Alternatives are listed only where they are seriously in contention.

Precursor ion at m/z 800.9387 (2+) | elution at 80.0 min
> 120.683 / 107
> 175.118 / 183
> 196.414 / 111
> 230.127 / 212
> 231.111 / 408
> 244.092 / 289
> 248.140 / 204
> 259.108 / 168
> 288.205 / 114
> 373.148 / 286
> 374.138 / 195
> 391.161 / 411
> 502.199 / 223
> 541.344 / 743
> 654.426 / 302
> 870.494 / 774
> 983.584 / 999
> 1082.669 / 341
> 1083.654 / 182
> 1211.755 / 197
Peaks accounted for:
175.118 → y1
288.205 → y2
541.344 → y5
654.426 → y6
870.494 → y8
983.584 → y9
1082.669 → y10
391.161 → b3
259.108 → b2-NH3
373.148 → b3-H2O
374.138 → b3-NH3
502.199 → b4-NH3
248.140 → a2
244.092 → int DQ
Call: QFDQVISEIPGVLR
Match confidence: 0.99
Chemical formula: C72H117N19O22
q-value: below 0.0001
Source protein: Aminotransferase (araT, A0A0H2ZP06)
Location: 21-34
Protein's organism: Streptococcus pneumoniae
Measured neutral mass: 1599.863 Da

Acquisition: The study's record names Streptococcus pneumoniae TIGR4 and Streptococcus pneumoniae D39. Sample details: strain: D39; genotype: wild type; material: cell lysate; extract: size-exclusion fractions 4-5, >10 kDa, SDS-PAGE band. The digestion used trypsin. Instrument for these spectra: Q Exactive HF.